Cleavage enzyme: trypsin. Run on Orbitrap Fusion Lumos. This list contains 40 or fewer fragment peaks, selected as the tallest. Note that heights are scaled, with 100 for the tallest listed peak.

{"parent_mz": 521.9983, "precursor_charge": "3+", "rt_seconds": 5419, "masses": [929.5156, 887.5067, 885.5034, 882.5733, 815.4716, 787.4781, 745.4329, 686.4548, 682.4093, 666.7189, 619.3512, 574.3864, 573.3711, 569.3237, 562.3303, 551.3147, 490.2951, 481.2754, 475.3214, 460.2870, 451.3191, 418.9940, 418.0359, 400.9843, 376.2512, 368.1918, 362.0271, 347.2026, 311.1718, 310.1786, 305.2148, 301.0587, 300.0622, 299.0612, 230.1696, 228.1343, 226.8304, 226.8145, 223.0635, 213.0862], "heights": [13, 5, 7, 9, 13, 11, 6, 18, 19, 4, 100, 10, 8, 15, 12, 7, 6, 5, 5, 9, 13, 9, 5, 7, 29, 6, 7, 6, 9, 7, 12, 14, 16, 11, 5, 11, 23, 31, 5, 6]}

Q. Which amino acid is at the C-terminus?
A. R (arginine).

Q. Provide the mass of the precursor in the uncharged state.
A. The value is 1562.973 Da, the product of (m/z − 1.00728) and 3.

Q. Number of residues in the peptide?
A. Number of residues: 11.

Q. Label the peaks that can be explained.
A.
  682.4093 b3
  686.4548 y6
  569.3237 b2
  305.2148 whole tag
  882.5733 y8
  460.2870 y4
  573.3711 y5
  551.3147 b2-H2O
  347.2026 y3

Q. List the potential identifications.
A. [+304.2071]-YTLPVLILTAR
Chance of being right: 99%

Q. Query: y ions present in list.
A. y3, y4, y5, y6 and y8.

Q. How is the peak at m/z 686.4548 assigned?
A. You are looking at y6 at m/z 686.4548, which corresponds to the last 6 residues (LILTAR), charge 1+.